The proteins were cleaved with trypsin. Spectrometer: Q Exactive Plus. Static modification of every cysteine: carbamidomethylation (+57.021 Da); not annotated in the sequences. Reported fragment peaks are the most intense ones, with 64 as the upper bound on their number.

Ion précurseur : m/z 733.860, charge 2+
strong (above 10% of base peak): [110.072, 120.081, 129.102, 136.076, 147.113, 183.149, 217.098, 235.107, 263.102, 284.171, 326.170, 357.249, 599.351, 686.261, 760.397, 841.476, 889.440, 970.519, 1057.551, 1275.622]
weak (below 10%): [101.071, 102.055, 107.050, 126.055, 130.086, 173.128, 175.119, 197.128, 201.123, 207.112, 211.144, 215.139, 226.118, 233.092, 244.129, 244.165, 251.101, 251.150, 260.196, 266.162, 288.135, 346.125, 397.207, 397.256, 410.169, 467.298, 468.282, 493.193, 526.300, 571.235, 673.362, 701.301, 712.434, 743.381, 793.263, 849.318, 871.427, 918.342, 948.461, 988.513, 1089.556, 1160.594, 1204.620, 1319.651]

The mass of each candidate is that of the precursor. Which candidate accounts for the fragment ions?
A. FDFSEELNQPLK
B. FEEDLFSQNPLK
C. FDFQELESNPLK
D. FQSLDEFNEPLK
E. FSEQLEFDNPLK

A, peptide FDFSEELNQPLK.

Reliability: 99%
Identified fragments: {"147.11": "y1 +K", "260.20": "y2 +L", "357.25": "y3 +P", "599.35": "y5 +NQ", "712.43": "y6 +L", "841.48": "y7 +E", "970.52": "y8 +E", "1057.55": "y9 +S", "1204.62": "y10 +F", "1319.65": "y11 +D", "263.10": "b2 +FD", "410.17": "b3 +F", "129.10": "y1-H2O", "130.09": "y1-NH3", "467.30": "y4-H2O", "468.28": "y4-NH3", "235.11": "a2", "183.15": "int. PL-CO", "211.14": "int. PL", "226.12": "int. QP", "346.13": "int. SEE", "493.19": "int. FSEE", "101.07": "Imm-Q", "102.06": "Imm-E", "120.08": "Imm-F"}